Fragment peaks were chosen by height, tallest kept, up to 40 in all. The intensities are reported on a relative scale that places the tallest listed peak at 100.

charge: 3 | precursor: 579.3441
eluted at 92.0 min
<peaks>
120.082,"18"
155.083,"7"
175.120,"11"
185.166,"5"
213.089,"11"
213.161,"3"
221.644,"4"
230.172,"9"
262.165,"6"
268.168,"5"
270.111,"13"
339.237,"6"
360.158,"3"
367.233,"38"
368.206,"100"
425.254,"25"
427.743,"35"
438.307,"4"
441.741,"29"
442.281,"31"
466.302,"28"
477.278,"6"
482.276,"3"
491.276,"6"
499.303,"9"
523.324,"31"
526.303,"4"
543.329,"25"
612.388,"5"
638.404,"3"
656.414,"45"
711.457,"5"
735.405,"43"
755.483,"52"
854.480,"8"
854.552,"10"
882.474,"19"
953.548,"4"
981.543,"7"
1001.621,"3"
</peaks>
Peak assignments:
- F immonium, 120.08
- int(GP), 155.08
- y1, 175.12
- int(VI-28), 185.17
- int(PD), 213.09
- int(VI), 213.16
- y4^2+, 221.64
- cleaved tag, 230.17
- b3^2+, 262.17
- int(PGI), 268.17
- int(GPD), 270.11
- a1, 339.24
- int(PDF), 360.16
- b1, 367.23
- b5^2+, 368.21
- y4-17, 425.25
- a2, 438.31
- b6^2+, 441.74
- y4, 442.28
- b2, 466.30
- b7^2+, 491.28
- b3, 523.32
- y5-17, 526.30
- y5, 543.33
- y6-18, 638.40
- y6, 656.41
- b5, 735.41
- y7, 755.48
- a6, 854.48
- y8, 854.55
- b6, 882.47
- a7, 953.55
- b7, 981.54
- y9, 1001.62
Possible identities:
1. (+229.16)-HVGPDFVVITPGIR (prob. 99%)
Modified residues: a TMT 6/10/11-plex tag on the N-terminus
Monoisotopic mass: 1734.9984 Da
Mass error: +7.0 ppm
Intensity explained: 91%
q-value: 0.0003
Measured neutral mass: 1735.010 Da

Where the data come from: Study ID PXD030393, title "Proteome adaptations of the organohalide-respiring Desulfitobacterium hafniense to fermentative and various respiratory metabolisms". The sample was taken from Desulfitobacterium hafniense DCB-2. The sample: strain: DCB-2; material: cells; extract: OFF-Gel peptide fraction; fraction: 09. The digest was prepared with trypsin. The peptide ions were fragmented by HCD; the mass spectrometer was Orbitrap Fusion Lumos.